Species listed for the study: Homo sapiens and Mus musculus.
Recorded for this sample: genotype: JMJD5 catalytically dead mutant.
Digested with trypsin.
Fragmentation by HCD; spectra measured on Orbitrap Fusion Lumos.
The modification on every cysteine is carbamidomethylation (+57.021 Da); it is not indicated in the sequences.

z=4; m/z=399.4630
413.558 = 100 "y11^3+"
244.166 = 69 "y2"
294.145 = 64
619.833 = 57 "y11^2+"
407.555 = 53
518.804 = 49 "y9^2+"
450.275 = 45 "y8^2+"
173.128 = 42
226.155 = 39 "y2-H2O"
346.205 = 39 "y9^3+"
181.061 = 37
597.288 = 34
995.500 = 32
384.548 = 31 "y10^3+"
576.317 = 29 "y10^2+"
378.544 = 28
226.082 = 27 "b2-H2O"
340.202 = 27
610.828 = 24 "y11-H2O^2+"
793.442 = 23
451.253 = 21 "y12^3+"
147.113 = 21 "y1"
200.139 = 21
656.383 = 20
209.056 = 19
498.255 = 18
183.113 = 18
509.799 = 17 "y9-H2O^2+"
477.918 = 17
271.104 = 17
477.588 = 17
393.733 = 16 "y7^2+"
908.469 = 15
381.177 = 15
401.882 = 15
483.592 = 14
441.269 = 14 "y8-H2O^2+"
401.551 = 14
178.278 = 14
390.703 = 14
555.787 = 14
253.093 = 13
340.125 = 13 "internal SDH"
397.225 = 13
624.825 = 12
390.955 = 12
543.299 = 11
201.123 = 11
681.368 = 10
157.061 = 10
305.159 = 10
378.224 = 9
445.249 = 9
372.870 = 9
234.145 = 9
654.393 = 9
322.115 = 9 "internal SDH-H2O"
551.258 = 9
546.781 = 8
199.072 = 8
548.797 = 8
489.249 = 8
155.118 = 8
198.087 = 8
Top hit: ENLSDHLRNGSKPK (0.99)
Formula: C66H111N23O23
Calculated mass: 1593.8223 Da
Precursor error: +0.4 ppm
Share of listed intensity explained: 43%
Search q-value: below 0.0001
Protein match: NK-tumor recognition protein (NKTR, P30414)
Residues the ladder does not order: E1-N2, R8-K12